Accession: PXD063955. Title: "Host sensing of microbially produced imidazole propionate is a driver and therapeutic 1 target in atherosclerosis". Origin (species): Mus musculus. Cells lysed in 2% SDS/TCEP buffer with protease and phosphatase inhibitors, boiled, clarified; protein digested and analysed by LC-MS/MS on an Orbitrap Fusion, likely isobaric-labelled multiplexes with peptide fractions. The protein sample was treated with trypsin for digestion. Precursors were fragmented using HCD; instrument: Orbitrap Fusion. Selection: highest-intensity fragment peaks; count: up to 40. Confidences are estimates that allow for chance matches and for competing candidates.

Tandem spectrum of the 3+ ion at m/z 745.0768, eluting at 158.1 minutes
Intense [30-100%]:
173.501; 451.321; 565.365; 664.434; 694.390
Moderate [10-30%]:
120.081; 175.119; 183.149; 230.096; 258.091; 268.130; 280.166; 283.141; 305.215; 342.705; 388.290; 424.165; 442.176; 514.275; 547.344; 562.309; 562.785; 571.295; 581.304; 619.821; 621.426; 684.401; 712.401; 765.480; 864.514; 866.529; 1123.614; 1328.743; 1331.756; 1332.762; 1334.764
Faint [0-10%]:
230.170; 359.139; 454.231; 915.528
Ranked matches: {"QATLGAGLPISTPC[+57.0215]TTVNK[+304.2071]": "probable, 90%"}
Formula: C90[13C]7H166N24[15N]2O31S
Calculated monoisotopic mass: 2232.2109 Da
Error: -1.0 ppm
Share of listed intensity explained: 55%
Bond coverage: 7 of 18
Source protein: Acetyl-CoA acetyltransferase, mitochondrial (Acat1, Q8QZT1)
Residues: 103-121
Neutral mass: 2232.209 Da
Order not fixed by the main ion series: Q1-L8, P9-T12, P13-C14
What each peak is: 230.096 = internal-PC[+57.0215]-CO; 258.091 = internal-PC[+57.0215]; 283.141 = b3-H2O; 305.215 = whole tag; 359.139 = internal-TPC[+57.0215]; 451.321 = y1; 454.231 = b5-NH3; 562.309 = y7^2; 565.365 = y2; 581.304 = b7-H2O; 664.434 = y3; 684.401 = a8; 694.390 = b8-H2O; 712.401 = b8; 765.480 = y4; 866.529 = y5; 1123.614 = y7